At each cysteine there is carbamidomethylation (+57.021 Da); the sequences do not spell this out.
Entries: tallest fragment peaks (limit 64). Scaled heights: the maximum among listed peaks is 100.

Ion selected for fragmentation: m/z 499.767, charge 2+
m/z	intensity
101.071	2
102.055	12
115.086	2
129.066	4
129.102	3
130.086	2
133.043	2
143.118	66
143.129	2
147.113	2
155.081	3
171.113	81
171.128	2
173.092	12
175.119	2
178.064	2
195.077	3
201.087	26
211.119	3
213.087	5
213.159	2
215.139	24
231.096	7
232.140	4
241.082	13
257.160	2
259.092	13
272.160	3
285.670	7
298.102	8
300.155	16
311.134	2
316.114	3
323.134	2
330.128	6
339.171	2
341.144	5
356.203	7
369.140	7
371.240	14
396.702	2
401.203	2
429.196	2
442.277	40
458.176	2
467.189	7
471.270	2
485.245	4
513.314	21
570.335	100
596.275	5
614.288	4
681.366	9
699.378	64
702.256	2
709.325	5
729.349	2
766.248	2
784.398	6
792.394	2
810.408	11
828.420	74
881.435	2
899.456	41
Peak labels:
| m/z | ion |
|---|---|
| 101.07 | internal GA-CO |
| 102.06 | imm(E) |
| 129.07 | internal GA |
| 143.12 | a2 |
| 171.11 | b2 |
| 173.09 | internal AE-CO |
| 201.09 | internal AE |
| 215.14 | y2 |
| 231.10 | internal EE-CO |
| 241.08 | internal EE-H2O |
| 257.16 | y5++ |
| 259.09 | internal EE |
| 272.16 | a3 |
| 285.67 | y6++ |
| 298.10 | internal EEG-H2O |
| 300.16 | b3 |
| 316.11 | internal EEG |
| 330.13 | internal AEE |
| 356.20 | internal GAAR |
| 371.24 | y3 |
| 401.20 | a4 |
| 429.20 | b4 |
| 442.28 | y4 |
| 513.31 | y5 |
| 570.34 | y6 |
| 681.37 | y7-H2O |
| 699.38 | y7 |
| 784.40 | b8 |
| 810.41 | y8-H2O |
| 828.42 | y8 |
| 899.46 | y9 |
Suggested sequence: VAEEGAARPV
Match probability: 99%
Modified residues: none
Formula: C42H71N13O15
Matched intensity: 88%
Organism: Marchantia polymorpha
Neutral mass: 997.519 Da
Residues the ladder does not order: P9-V10

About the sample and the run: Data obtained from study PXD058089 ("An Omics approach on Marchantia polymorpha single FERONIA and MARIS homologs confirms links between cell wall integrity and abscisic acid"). Origin (species): Marchantia polymorpha. Sample details: run type: fraction series; material: thallus with rhizoids; pooled conditions: Tak-1, Tak-2, Mpfer-1, Mpmri-1; extract: strong cation exchange fractionation; fraction: SCX fraction 5. The proteins had been digested by trypsin. Acquisition details: instrument Q Exactive Plus, fragmentation HCD.